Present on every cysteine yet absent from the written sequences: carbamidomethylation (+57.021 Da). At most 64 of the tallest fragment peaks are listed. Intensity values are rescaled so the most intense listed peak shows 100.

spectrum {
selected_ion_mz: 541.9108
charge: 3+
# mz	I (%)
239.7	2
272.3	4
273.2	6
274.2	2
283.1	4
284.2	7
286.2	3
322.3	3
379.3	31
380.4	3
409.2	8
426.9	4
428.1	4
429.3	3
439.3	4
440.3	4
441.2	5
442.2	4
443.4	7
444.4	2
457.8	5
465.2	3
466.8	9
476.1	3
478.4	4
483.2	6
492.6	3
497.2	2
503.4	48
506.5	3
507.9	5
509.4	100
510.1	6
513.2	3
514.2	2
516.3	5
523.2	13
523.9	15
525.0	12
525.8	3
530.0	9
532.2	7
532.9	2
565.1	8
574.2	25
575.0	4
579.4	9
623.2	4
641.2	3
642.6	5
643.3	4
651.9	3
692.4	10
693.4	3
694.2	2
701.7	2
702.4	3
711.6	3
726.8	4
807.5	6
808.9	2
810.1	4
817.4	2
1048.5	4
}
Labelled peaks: y2 at 322.3; y3 at 379.3; y3 iso1 at 380.4; b9-H3PO4^2 at 441.2; y8^2 at 466.8; y4 at 478.4; p-H3PO4^3 at 509.4; y9^2 at 523.2; b10-H2O^2 or b10-NH3^2 at 565.1; b5 at 579.4; b12^2 at 651.9; b6 at 692.4; b6 iso1 at 693.4; y6 at 702.4; b7 at 807.5; y7 at 817.4; b10-H3PO4 at 1048.5
Possible peptides:
1. KIS(ph)GILDDGS(ph)VGFR [99%]
Theoretical neutral mass: 1622.7107 Da; Error: -0.1 ppm; Bonds covered: 7 of 13; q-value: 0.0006

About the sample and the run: The biological material was derived from Arabidopsis thaliana. The sample: material: guard cell protoplasts; extract: phosphopeptide enrichment (HAMMOC titania). Enzyme: trypsin. Spectrometer: LTQ Orbitrap. Low-resolution MS/MS; allow 0.5 m/z on fragment masses.